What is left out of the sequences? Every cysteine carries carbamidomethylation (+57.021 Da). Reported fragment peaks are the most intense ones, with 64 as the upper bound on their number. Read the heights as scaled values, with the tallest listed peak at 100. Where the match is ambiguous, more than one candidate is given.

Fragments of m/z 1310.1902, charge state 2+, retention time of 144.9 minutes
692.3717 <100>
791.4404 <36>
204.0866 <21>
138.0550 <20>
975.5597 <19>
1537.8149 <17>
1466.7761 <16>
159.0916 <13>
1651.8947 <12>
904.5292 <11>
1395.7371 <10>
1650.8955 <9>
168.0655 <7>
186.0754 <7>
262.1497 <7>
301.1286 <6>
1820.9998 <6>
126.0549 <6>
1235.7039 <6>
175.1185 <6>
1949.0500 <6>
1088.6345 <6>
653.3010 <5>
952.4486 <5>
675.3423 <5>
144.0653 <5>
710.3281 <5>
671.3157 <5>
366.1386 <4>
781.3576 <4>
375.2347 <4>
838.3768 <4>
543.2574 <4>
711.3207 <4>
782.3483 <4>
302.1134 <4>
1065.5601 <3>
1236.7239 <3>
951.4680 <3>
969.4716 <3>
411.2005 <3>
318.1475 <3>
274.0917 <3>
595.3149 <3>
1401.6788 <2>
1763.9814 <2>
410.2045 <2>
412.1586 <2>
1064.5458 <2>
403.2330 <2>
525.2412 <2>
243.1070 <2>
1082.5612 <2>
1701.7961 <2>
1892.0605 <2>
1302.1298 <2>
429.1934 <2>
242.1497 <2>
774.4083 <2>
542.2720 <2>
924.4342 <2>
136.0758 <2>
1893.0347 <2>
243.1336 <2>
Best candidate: ELWNQGAGLLAACFIAIVPGYISR [0.99]
PTMs: only the fixed ones; Chemical formula: C121H187N31O32S; Error: -0.8 ppm; Matched intensity: 77%; Protein match: Dolichyl-diphosphooligosaccharide--protein glycosyltransferase subunit STT3B (Stt3b, Q3TDQ1); Location: 188-211; Residues whose order the peaks leave open: E1-L2, W3-N4, G20-Y21
Matched peaks:
| m/z | ion |
|---|---|
| 136.0758 | imm Y |
| 159.0916 | imm W |
| 175.1185 | y1 |
| 242.1497 | internal AGL |
| 243.1070 | internal NQ |
| 243.1336 | b2 |
| 262.1497 | y2 |
| 301.1286 | internal WN |
| 375.2347 | y3 |
| 411.2005 | b3-18 |
| 525.2412 | b4-18 |
| 542.2720 | internal LWNQ |
| 543.2574 | b4 |
| 595.3149 | y5 |
| 653.3010 | b5-18 |
| 671.3157 | b5 |
| 675.3423 | y6-17 |
| 692.3717 | y6 |
| 710.3281 | b6-18 |
| 774.4083 | y7-17 |
| 781.3576 | b7-18 |
| 782.3483 | b7-17 |
| 791.4404 | y7 |
| 838.3768 | b8-18 |
| 904.5292 | y8 |
| 951.4680 | b9-18 |
| 952.4486 | b9-17 |
| 969.4716 | b9 |
| 975.5597 | y9 |
| 1064.5458 | b10-18 |
| 1082.5612 | b10 |
| 1088.6345 | y10 |
| 1235.7039 | y11 |
| 1395.7371 | y12 |
| 1466.7761 | y13 |
| 1537.8149 | y14 |
| 1650.8955 | y15 |
| 1651.8947 | y15+i |
| 1763.9814 | y16 |
| 1820.9998 | y17 |
| 1892.0605 | y18 |
| 1949.0500 | y19 |

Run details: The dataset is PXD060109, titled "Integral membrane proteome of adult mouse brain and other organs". Material from Mus musculus was analysed. Conditions of this sample: genotype: wild type; material: intestine; extract: integral membrane fraction (carbonate-extracted); time: adult. The protease here was trypsin.